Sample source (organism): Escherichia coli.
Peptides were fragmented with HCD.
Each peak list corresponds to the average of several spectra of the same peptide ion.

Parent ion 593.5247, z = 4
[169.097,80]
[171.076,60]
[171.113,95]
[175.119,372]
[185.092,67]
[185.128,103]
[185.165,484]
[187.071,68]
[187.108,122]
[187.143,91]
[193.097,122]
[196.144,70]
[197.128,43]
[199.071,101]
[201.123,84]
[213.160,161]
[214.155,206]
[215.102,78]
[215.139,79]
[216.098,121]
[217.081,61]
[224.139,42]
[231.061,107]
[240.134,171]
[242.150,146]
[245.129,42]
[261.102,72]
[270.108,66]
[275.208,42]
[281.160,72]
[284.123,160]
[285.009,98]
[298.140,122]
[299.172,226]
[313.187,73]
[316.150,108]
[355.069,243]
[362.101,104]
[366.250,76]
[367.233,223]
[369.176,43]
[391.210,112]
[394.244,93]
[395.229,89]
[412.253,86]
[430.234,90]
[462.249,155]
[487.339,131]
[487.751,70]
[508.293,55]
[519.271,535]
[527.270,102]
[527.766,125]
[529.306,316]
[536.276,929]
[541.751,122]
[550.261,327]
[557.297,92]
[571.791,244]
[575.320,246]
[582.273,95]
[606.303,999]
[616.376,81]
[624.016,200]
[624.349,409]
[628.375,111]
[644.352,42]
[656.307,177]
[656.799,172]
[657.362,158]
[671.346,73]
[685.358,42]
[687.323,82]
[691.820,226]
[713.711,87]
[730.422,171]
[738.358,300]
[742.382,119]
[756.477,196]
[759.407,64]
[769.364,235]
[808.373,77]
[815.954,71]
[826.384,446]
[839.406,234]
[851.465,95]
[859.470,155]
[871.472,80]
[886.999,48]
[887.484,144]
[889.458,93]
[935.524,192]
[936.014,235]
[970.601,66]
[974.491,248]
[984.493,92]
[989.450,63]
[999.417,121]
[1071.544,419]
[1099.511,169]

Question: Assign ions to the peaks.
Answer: 175.119 y1 +R; 391.210 y3 +LC; 462.249 y4 +A; 519.271 y5 +G; 606.303 y6 +S; 769.364 y7 +Y; 826.384 y8 +G; 989.450 y9 +Y; 508.293 b4; 671.346 b5 +Y; 742.382 b6 +A; 984.493 b8 +QN; 1099.511 b9 +D; 550.261 b9++; 656.307 b11++ +PD; 691.820 b12++ +A; 261.102 y2-NH3; 808.373 y8-H2O; 541.751 b9-NH3++; 216.098 internal-SGA; 242.150 internal-GAL; 284.123 internal-PDA; 656.799 b11++ isotope

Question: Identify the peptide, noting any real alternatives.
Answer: {"KLEHYAQNDPDAYGYSGALCR": 0.99}

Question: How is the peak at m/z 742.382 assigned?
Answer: m/z 742.382 represents b6, namely the first 6 residues (KLEHYA), charge 1+.